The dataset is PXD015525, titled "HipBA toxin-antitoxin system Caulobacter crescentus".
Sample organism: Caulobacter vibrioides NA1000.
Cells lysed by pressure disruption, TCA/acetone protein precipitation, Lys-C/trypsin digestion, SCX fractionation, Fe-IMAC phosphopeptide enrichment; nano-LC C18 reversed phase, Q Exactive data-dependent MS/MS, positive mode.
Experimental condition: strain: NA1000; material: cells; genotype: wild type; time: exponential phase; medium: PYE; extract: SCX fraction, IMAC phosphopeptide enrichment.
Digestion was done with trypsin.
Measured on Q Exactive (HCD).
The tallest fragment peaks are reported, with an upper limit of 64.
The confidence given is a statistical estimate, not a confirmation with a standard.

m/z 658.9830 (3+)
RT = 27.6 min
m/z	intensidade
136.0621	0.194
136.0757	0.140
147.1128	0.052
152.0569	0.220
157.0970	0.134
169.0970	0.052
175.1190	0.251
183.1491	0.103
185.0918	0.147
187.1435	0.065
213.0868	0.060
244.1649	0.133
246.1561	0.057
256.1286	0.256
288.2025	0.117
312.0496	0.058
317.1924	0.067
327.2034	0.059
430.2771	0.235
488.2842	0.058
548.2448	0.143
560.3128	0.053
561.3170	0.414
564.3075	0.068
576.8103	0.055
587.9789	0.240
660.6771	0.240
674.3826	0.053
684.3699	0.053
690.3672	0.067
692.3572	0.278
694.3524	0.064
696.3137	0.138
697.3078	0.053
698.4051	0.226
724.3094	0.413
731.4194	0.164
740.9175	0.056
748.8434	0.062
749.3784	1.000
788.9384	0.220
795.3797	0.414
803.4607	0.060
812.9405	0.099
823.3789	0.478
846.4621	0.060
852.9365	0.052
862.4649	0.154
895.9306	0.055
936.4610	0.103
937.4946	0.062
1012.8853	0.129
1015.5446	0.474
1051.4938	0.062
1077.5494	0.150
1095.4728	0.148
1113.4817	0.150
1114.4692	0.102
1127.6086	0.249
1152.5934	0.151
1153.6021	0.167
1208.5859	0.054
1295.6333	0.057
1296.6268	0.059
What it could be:
1. SPAVMGHSMGGTIGMMLAAR 99%
Modified residues: none
Theoretical neutral mass: 1973.9308 Da
Precursor error: -1.8 ppm
Intensity explained: 38%
Bonds covered: 13 of 19
From protein: Esterase lipase Family protein (CCNA_00388, A0A0H3C6Q2)
Residues: 107-126
Protein's organism: Caulobacter vibrioides
Measured neutral mass: 1973.927 Da
Assigned peaks: y1 at 175.1190, y2 at 246.1561, y3 at 317.1924, y4 at 430.2771, y5 at 561.3170, y6 at 692.3572, y7 at 749.3784, y8 at 862.4649, y11 at 1077.5494, y12 at 1208.5859, y13 at 1295.6333, y18++ at 895.9306, b2 at 185.0918, b3 at 256.1286, b12 at 1113.4817, b12-H2O at 1095.4728, b12-H2O++ at 548.2448, a2 at 157.0970, y13 iso1 at 1296.6268